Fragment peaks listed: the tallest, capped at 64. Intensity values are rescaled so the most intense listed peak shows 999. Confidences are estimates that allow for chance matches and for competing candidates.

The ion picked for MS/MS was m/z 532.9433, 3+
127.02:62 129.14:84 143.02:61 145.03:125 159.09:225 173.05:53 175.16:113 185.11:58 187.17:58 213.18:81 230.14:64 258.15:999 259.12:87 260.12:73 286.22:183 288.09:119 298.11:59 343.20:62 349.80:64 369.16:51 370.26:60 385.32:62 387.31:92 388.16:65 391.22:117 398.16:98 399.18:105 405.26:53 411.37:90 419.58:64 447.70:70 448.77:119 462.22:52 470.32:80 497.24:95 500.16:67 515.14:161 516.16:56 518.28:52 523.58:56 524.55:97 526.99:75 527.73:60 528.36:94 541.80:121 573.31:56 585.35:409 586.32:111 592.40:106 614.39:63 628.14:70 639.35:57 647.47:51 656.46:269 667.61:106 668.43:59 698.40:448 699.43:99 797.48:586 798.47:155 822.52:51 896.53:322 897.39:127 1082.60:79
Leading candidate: [Carbamidomethyl]-DLGATWVVLGHSER
Certainty: likely, 80%
Alternative assignments: D[Carbamidomethyl]LGATWVVLGHSER (unlikely, 5%)
Species: Mus musculus | Measured neutral mass: 1595.808 Da
Ions assigned (top candidate): 175.16 [y1] | 391.22 [y3] | 528.36 [y4] | 585.35 [y5] | 698.40 [y6] | 349.80 [y6^2] | 797.48 [y7] | 399.18 [y7^2] | 896.53 [y8] | 448.77 [y8^2] | 1082.60 [y9] | 541.80 [y9^2] | 592.40 [y10^2] | 656.46 [y12^2] | 173.05 [b1] | 286.22 [b2] | 343.20 [b3] | 515.14 [b5] | 497.24 [b5-18] | 145.03 [a1] | 258.15 [a2] | 159.09 [immonium W] | 516.16 [b5 M+1] | 586.32 [y5 M+1] | 699.43 [y6 M+1] | 798.47 [y7 M+1] | 897.39 [y8 M+1]

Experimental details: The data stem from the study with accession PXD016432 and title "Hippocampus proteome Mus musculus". organism=Mus musculus. Enzymatic digestion was performed using trypsin. Instrument: Orbitrap Fusion ETD (fragmentation by HCD). Low-resolution MS/MS; allow 0.5 m/z on fragment masses.